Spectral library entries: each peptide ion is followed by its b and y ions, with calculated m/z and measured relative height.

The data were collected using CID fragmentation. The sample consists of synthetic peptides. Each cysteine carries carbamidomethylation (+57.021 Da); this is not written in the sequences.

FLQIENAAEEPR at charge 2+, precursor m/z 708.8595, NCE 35
261.160, Intensität 0.140 b2
272.172, Intensität 0.743 y2
336.669, Intensität 0.006 y6++
389.218, Intensität 0.492 b3
393.691, Intensität 0.002 y7++
401.214, Intensität 0.668 y3
458.212, Intensität 0.009 y8++
502.302, Intensität 0.277 b4
530.257, Intensität 0.491 y4
578.783, Intensität 0.854 y10++
601.294, Intensität 0.689 y5
631.345, Intensität 0.369 b5
635.325, Intensität 0.082 y11++
672.331, Intensität 0.443 y6
745.388, Intensität 0.120 b6
786.374, Intensität 0.737 y7
816.425, Intensität 0.342 b7
887.462, Intensität 0.269 b8
915.417, Intensität 1.000 y8
1016.505, Intensität 0.584 b9
1028.501, Intensität 0.872 y9
1145.547, Intensität 0.632 b10
1156.559, Intensität 0.181 y10
1242.600, Intensität 0.051 b11
1269.643, Intensität 0.025 y11

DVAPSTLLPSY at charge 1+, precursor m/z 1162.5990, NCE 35
366.166, Intensität 0.021 y3
383.193, Intensität 0.004 b4
470.225, Intensität 0.012 b5
479.250, Intensität 0.060 y4
571.272, Intensität 0.006 b6
592.334, Intensität 0.006 y5
684.356, Intensität 0.118 b7
693.382, Intensität 0.009 y6
780.414, Intensität 0.010 y7
797.440, Intensität 1.000 b8
877.467, Intensität 0.240 y8
894.493, Intensität 0.020 b9
948.504, Intensität 0.075 y9
981.525, Intensität 0.061 b10
1047.572, Intensität 0.001 y10

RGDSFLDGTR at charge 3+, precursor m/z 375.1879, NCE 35
107.569, Intensität 0.001 b2++
167.098, Intensität 0.002 y3++
175.119, Intensität 0.025 y1
214.130, Intensität 0.002 b2
224.611, Intensität 0.079 y4++
276.167, Intensität 0.016 y2
281.153, Intensität 0.213 y5++
282.132, Intensität 0.090 b5++
333.188, Intensität 0.133 y3
338.674, Intensität 0.518 b6++
354.687, Intensität 0.011 y6++
396.188, Intensität 0.221 b7++
416.189, Intensität 0.043 b4
424.698, Intensität 0.021 b8++
448.215, Intensität 1.000 y4
455.717, Intensität 0.009 y8++
475.222, Intensität 0.010 b9++
484.228, Intensität 0.007 y9++
561.299, Intensität 0.095 y5
563.257, Intensität 0.444 b5
676.341, Intensität 0.061 b6
708.367, Intensität 0.001 y6
791.368, Intensität 0.001 b7